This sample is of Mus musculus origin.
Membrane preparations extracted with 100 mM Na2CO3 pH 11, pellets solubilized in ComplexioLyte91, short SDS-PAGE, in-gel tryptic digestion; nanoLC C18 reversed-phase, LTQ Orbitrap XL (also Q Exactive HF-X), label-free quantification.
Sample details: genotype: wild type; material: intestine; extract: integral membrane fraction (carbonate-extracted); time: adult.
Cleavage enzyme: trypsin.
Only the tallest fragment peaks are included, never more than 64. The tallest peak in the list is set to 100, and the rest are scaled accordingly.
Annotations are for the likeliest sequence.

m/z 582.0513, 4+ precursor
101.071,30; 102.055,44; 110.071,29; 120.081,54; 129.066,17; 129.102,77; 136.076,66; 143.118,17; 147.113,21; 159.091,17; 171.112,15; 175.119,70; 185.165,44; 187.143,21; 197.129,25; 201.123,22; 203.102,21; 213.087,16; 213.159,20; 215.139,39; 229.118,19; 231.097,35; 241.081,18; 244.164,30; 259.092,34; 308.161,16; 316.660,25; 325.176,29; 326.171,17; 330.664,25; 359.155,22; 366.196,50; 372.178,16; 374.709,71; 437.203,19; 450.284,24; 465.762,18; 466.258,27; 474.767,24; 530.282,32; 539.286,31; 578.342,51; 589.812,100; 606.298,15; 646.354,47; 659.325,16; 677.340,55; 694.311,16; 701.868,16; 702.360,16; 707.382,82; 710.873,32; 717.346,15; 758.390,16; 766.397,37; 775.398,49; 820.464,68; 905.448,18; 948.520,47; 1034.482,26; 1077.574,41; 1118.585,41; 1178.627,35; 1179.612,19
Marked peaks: y1 175.119, y3 450.284, y4 578.342, y5 707.382, y6 820.464, y7 948.520, y7²⁺ 474.767, y8 1077.574, y8²⁺ 539.286, y9 1178.627, y9²⁺ 589.812, y10²⁺ 646.354, y11²⁺ 710.873, y12²⁺ 775.398, b5 606.298, b6 677.340, b8 905.448, b9 1034.482, y7-H2O²⁺ 465.762, y7-NH3²⁺ 466.258, y8-H2O²⁺ 530.282, y11-H2O²⁺ 701.868, y11-NH3²⁺ 702.360, y12-H2O²⁺ 766.397, b6-H2O 659.325, b6-NH3²⁺ 330.664, b7-H2O 758.390, internal-AV-CO 143.118, internal-AV 171.112, internal-LT-CO 187.143, internal-LT-H2O 197.129, internal-VE-CO 201.123, internal-TE-CO 203.102, internal-TE-H2O 213.087, internal-LT 215.139, internal-VE 229.118, internal-TE 231.097, internal-EE-H2O 241.081, internal-EE 259.092, internal-TEQ 359.155, internal-EEL 372.178, Imm-Q 101.071, Imm-E 102.055, Imm-H 110.071, Imm-F 120.081
Candidate: [-17.0265]-QKHTQAVEELTEQLEQFKR (very strong, 99%)
Mods: cyclisation to pyroglutamate on the N-terminus
Chemical formula: C101H161N29O34
Calculated mass: 2324.1761 Da
Backbone bonds with an ion: 13 of 18
Source protein: Myosin-11 (Myh11, O08638)
Protein positions: 1199-1217
Precursor neutral mass: 2324.176 Da
Residues whose order the peaks leave open: Q1-Q5, F17-K18